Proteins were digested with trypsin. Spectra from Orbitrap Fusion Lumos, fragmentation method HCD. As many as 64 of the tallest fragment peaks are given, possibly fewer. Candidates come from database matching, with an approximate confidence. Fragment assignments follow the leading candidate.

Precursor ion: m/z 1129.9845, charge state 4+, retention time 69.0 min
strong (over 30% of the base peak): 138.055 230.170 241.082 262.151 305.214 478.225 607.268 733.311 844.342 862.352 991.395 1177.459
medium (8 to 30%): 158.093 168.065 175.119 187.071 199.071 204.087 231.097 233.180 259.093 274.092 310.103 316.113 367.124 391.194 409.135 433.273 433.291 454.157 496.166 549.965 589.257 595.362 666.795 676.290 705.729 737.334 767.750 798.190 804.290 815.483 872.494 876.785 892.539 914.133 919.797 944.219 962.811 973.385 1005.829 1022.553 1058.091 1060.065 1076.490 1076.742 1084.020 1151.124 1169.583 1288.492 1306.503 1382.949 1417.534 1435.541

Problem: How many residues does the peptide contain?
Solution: Residue count: 30.

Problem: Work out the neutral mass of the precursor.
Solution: The expression (m/z − 1.00728) × 4 evaluates to 4515.909 Da.

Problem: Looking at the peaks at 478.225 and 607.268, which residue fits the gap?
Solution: The peaks are 129.043 apart, matching glutamate (E) with residue mass 129.043.

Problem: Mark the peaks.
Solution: 1177.459: y11-H3PO4, 733.311: y7-H3PO4, 262.151: y2, 862.352: y8-H3PO4, 478.225: y4, 305.214: cleaved tag, 607.268: y5, 991.395: y9-H3PO4, 241.082: internal EE-H2O, 1306.503: y12-H3PO4, 767.750: b12(3+), 1435.541: y13-H3PO4, 595.362: b7(3+), 892.539: b7(2+), 705.729: b10(3+), 259.093: internal EE, 433.273: b1, 1058.091: b10(2+), 433.291: b2(2+), 187.071: internal EG, 589.257: y5-H2O, 1151.124: b12(2+), 231.097: internal EE-CO, 391.194: y3, 158.093: y1-NH3, 175.119: y1, 676.290: y6-H3PO4, 316.113: internal EGE

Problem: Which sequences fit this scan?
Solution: [+304.2071]-QK[+304.2071]IEK[+304.2071]EDDSEGEES[+79.9663]EEEEEGEEEGS[+79.9663]ESESR (prob. 95%) or [+304.2071]-QK[+304.2071]IEK[+304.2071]EDDS[+79.9663]EGEESEEEEEGEEEGS[+79.9663]ESESR (prob. 5%)

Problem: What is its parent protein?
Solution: SWI/SNF-related matrix-associated actin-dependent regulator of chromatin subfamily A member 4 (SMARCA4, P51532), residues 1562 to 1591.